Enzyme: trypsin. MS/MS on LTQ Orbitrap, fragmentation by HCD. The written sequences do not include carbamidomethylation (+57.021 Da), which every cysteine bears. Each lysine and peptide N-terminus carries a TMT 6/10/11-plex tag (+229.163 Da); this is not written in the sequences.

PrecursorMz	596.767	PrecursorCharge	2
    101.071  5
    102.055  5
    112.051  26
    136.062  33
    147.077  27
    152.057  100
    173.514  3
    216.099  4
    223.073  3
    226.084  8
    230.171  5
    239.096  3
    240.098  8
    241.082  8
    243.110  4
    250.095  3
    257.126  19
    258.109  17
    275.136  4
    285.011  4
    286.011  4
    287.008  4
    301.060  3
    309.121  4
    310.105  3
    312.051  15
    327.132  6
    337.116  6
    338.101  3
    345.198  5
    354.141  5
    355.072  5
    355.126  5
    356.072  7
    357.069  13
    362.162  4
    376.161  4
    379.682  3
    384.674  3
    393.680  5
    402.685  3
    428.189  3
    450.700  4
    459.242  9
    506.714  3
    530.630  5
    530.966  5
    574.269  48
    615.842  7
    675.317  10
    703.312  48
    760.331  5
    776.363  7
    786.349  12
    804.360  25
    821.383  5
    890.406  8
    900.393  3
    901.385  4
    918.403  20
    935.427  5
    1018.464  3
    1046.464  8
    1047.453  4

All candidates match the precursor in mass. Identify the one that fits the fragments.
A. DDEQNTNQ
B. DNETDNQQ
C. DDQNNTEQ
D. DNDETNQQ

Best fit: D

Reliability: 0.99
Fragment matches:
101.071	imm. Q
102.055	imm. E
147.077	y1
230.171	cleaved tag
257.126	y2-H2O
258.109	y2-NH3
275.136	y2
345.198	b1
459.242	b2
574.269	b3
675.317	a4
703.312	b4
776.363	a5
786.349	b5-H2O
804.360	b5
890.406	a6
900.393	b6-H2O
901.385	b6-NH3
918.403	b6
1018.464	a7
1046.464	b7